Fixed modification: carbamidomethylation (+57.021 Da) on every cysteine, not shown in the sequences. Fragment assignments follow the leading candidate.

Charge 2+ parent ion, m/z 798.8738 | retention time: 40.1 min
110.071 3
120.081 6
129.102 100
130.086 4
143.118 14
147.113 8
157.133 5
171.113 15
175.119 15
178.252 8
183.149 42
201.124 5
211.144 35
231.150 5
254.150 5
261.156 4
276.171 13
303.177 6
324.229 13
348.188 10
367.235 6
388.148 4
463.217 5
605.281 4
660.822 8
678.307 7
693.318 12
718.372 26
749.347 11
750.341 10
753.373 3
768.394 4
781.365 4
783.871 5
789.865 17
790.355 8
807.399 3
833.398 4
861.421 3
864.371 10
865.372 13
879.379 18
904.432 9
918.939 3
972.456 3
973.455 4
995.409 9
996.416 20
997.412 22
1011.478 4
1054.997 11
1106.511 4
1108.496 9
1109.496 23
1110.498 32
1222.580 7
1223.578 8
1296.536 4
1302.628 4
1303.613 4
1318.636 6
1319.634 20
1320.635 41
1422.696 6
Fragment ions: 175.119: y1 +R | 303.177: y2 +Q | 463.217: y3 +C | 605.281: y5 +AA | 718.372: y6 +L | 833.398: y7 +D | 904.432: y8 +A | 749.347: y14(2+) | 171.113: b2 +VA | 693.318: b7 | 879.379: b9 +AD | 1296.536: y12-17 | 143.118: a2 | 789.865: precursor-18(2+) | 790.355: precursor-17(2+)
Sequence: VAISGQDADLAACQR plus a sodium ion in place of a proton (+21.982 Da), site not determined [strong, 90%]
From protein: D-xylose-binding periplasmic protein (Moth_2022, Q2RGX1); Protein's organism: Moorella thermoacetica

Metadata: Species sampled: Moorella thermoacetica ATCC 39073. Peptides were generated by digestion with trypsin. Recorded with HCD fragmentation (instrument: Orbitrap Fusion Lumos).